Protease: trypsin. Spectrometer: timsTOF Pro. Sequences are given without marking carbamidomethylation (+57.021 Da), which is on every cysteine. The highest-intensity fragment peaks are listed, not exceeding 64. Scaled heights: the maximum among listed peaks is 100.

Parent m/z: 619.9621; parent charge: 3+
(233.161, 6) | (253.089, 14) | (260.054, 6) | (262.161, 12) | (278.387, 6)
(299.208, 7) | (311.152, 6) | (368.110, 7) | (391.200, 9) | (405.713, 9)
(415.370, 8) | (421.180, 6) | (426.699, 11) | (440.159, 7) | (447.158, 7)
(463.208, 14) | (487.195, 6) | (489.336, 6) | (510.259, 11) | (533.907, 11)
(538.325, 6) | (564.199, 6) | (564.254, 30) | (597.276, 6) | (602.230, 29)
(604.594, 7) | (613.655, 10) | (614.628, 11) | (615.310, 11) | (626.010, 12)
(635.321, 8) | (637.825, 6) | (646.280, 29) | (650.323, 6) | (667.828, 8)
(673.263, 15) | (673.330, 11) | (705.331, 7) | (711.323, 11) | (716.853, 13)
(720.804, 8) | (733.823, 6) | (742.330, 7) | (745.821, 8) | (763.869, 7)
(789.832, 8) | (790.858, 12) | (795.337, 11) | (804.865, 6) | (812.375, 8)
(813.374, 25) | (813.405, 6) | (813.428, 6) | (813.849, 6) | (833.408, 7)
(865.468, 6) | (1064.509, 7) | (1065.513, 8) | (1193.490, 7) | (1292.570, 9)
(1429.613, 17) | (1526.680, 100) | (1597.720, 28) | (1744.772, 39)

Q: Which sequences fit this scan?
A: LFAPHDDHITFTCQR (99%)

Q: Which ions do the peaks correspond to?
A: 233.161 [a2], 421.180 [int. APHD], 463.208 [y3], 564.254 [y4], 602.230 [int. PHDDH], 711.323 [y5], 790.858 [y13-NH3(2+)], 795.337 [y6-NH3], 812.375 [y6], 1292.570 [y10], 1429.613 [y11], 1526.680 [y12], 1597.720 [y13], 1744.772 [y14]

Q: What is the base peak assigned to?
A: You are looking at y12 at m/z 1526.680, which corresponds to the last 12 residues (PHDDHITFTCQR), charge 1+.

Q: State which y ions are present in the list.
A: y3, y4, y5, y6, y10, y11, y12, y13 and y14.